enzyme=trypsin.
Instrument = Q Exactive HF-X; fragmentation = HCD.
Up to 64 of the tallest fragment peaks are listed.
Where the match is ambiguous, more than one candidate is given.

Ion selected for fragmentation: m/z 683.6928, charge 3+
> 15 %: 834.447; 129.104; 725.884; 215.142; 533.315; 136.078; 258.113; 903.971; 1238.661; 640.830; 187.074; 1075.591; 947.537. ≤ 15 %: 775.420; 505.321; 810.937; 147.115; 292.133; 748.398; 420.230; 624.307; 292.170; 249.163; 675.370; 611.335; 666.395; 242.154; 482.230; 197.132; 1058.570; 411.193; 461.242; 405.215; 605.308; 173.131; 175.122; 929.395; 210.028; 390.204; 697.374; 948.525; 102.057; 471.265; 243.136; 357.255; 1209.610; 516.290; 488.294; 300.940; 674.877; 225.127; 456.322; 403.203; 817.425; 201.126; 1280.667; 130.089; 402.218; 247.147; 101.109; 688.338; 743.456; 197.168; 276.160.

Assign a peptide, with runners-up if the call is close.
EIGEAVGLASSSTVHGHLER
Confidence in the match: 99%
Other contenders: none

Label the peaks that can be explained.
102.057 = a1+, 175.122 = y1+, 215.142 = a2+, 225.127 = b2-H2O+, 242.154 = int. GLA, 243.136 = b2+, 258.113 = int. GEA, 411.193 = b4-H2O+, 482.230 = b5-H2O+, 605.308 = y11++, 611.335 = y5+, 640.830 = y12++, 697.374 = y13++, 725.884 = y14++, 748.398 = y6+, 775.420 = y15++, 810.937 = y16++, 903.971 = y18++, 948.525 = y8+, 1209.610 = y11+, 1280.667 = y12+
Likely interfering peptide: KYQIPIYANEK/2 at m/z 683.88, with 147.115 = y1+, 276.160 = y2+, 292.170 = b2+, 390.204 = y3+, 420.230 = b3+, 461.242 = y4+, 533.315 = b4+, 624.307 = y5+, 743.456 = b6+, 834.447 = y7+, 947.537 = y8+, 1075.591 = y9+, 1238.661 = y10+